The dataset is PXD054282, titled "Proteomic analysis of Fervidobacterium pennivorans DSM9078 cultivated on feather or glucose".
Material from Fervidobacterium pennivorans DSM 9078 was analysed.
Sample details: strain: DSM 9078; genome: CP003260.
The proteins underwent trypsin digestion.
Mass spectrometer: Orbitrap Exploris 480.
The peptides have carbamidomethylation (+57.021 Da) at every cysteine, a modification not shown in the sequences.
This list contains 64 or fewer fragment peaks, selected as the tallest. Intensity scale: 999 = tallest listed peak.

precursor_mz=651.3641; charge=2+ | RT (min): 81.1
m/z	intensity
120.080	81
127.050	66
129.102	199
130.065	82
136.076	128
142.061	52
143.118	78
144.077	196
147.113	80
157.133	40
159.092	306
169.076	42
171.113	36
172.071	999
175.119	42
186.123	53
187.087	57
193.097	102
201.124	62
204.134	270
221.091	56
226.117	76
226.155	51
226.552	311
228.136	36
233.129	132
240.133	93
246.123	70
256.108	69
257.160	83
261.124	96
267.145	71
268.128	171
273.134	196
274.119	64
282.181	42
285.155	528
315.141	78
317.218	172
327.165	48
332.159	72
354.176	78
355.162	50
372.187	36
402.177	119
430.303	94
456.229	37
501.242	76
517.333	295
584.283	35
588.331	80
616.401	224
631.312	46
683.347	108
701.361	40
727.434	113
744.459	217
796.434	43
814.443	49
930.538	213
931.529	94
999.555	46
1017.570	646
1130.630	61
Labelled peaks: 129.10 is y1-H2O; 143.12 is internal GI-CO; 144.08 is a2; 147.11 is y1; 159.09 is imm W; 171.11 is internal GI; 172.07 is b2; 186.12 is y2-H2O; 201.12 is internal IS; 204.13 is y2; 228.14 is internal QV; 246.12 is internal SW-CO; 256.11 is internal SW-H2O; 257.16 is a3; 267.15 is b3-H2O; 268.13 is b3-NH3; 274.12 is internal SW; 285.16 is b3; 317.22 is y3; 354.18 is b4-H2O; 355.16 is b4-NH3; 372.19 is b4; 402.18 is internal SWQ; 430.30 is y4; 501.24 is internal SWQV; 517.33 is y5; 616.40 is y6; 727.43 is y7-NH3; 744.46 is y7; 930.54 is y8; 999.56 is y9-H2O; 1017.57 is y9
Proposed peptide: NGISWQVSLLGK
Certainty: 99%
Other contenders: none
Formula: C59H96N16O17
Monoisotopic mass: 1300.7139 Da
Precursor error: -0.2 ppm
Share of listed intensity explained: 69%
Backbone bonds with an ion: 10 of 11
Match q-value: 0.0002
From protein: M18 family aminopeptidase (Ferpe_0782, H9UBK6)
Organism: Fervidobacterium pennivorans
Observed mass: 1300.714 Da